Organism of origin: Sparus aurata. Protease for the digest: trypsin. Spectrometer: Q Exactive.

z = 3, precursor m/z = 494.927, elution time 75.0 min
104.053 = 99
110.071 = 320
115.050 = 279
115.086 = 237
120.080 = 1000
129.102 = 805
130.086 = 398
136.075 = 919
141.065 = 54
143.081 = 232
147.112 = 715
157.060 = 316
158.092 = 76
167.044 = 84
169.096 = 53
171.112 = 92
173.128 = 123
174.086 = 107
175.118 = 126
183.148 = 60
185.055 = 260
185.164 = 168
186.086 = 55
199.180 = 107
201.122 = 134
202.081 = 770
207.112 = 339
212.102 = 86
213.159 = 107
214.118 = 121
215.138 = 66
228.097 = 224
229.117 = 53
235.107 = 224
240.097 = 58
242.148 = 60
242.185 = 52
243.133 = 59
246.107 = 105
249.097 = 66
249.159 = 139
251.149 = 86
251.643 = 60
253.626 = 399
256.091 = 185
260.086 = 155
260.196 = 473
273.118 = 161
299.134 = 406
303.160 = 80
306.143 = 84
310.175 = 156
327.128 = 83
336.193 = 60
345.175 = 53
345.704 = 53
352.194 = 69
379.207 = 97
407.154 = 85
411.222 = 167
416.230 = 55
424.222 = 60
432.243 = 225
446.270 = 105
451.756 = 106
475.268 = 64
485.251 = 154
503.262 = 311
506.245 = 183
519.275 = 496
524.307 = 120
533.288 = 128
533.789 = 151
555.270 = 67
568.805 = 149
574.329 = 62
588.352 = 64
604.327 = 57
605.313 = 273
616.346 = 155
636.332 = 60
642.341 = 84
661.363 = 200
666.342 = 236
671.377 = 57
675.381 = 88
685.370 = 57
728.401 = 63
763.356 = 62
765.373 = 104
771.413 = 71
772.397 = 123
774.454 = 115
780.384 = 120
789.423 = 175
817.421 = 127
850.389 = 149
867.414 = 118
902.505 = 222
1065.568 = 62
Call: HRPDVIEFDNLK
Estimated confidence: 0.90
Modifications: none | Theoretical neutral mass: 1481.7627 Da | Intensity explained: 28% | Protein's organism: Sparus aurata | Residues whose order the peaks leave open: H1-D4, F8-D9
Peak labels: 110.071 [immonium H]; 120.080 [immonium F]; 129.102 [y1-H2O]; 130.086 [y1-NH3]; 147.112 [y1]; 242.185 [y2-H2O]; 253.626 [b4++]; 260.196 [y2]; 303.160 [b5++]; 424.222 [b7++]; 506.245 [b4]; 555.270 [b9++]; 605.313 [b5]; 636.332 [y5]; 765.373 [y6]
Likely also present: KVGMSISNFSGDIK, 3+, precursor 494.93. Ions: 416.230 [b4]; 432.243 [y4]; 503.262 [b5]; 519.275 [y5]; 616.346 [b6]; 666.342 [y6]; 780.384 [y7]; 817.421 [b8]; 867.414 [y8]